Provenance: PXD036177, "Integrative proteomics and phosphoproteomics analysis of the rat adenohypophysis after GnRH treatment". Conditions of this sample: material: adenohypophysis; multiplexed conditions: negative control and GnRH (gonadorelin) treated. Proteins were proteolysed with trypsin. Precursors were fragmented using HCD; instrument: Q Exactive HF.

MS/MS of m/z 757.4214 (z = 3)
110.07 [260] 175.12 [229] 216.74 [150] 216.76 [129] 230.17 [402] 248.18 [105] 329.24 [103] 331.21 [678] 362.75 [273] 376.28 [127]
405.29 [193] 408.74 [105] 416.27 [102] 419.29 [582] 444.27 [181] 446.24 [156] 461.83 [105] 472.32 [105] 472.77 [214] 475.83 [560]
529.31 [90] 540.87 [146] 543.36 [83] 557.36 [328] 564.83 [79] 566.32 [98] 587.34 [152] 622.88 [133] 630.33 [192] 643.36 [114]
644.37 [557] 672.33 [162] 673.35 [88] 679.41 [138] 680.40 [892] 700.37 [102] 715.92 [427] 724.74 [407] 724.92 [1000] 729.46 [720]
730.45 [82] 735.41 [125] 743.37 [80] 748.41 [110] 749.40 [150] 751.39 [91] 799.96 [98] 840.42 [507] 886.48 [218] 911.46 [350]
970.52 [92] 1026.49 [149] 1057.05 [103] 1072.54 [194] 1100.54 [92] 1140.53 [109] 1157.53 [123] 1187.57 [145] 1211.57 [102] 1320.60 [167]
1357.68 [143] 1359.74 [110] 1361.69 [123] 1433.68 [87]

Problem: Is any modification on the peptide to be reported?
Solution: Yes, a TMT 6/10/11-plex tag on the N-terminus, a TMT 6/10/11-plex tag on K1 and deamidation on N13.

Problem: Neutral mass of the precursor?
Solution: Multiplying (m/z − 1.00728) by 3 gives a neutral mass of 2269.242 Da.

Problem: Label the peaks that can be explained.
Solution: 175.12 y1 | 331.21 y3 | 446.24 y4 | 672.33 y6 | 743.37 y7 | 840.42 y8 | 911.46 y9 | 1026.49 y10 | 1157.53 y11 | 1320.60 y12 | 1433.68 y13 | 362.75 b2++ | 419.29 b3++ | 475.83 b4++ | 557.36 b5++ | 622.88 b6++ | 680.40 b7++ | 715.92 b8++ | 799.96 b10++ | 970.52 b13++ | 110.07 immonium H | 230.17 tag ion

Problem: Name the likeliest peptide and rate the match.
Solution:
- (tmt)-K(tmt)HIIYMDAPAPEN(deam)GVR (confident)

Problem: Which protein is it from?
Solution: Basement membrane-specific heparan sulfate proteoglycan core protein (Lama1, D4A409), residues 1274 to 1289.

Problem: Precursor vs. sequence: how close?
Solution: The calculated m/z comes out at 757.4171, for an error of +5.7 ppm.